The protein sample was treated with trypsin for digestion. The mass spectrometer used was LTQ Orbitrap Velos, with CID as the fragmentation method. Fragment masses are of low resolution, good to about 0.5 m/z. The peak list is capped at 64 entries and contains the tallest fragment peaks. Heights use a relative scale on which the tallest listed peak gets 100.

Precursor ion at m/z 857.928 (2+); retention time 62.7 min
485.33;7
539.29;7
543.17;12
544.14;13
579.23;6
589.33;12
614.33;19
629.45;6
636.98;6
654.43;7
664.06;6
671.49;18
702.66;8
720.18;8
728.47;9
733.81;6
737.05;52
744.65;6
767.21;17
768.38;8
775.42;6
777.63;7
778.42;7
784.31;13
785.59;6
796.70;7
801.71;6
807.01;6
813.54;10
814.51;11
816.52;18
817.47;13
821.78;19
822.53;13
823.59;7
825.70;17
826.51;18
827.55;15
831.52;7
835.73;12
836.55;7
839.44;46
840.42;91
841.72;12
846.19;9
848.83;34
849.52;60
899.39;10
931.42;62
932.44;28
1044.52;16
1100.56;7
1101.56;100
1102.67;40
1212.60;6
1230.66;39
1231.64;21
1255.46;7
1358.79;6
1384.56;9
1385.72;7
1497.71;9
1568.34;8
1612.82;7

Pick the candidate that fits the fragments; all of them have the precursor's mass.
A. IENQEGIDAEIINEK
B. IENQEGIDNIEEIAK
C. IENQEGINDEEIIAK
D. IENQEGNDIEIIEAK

Answer B: IENQEGIDNIEEIAK. Number of matched b and y ions: 15 for A, 19 for B, 16 for C and 14 for D.

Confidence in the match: 0.99
Annotated peaks: {"b4": 485.33, "y5": 589.33, "b5": 614.33, "b6-NH3": 654.43, "b6": 671.49, "y6": 702.66, "y13++": 737.05, "b7": 784.31, "y14++": 801.71, "y7": 816.52, "precursor-H2O++": 848.83, "b8": 899.39, "y8": 931.42, "y8 13C": 932.44, "y9": 1044.52, "y10": 1101.56, "y10 13C": 1102.67, "y11-H2O": 1212.60, "y11": 1230.66, "y11 13C": 1231.64, "b11": 1255.46, "y12": 1358.79, "b12": 1384.56, "b12 13C": 1385.72, "b13": 1497.71}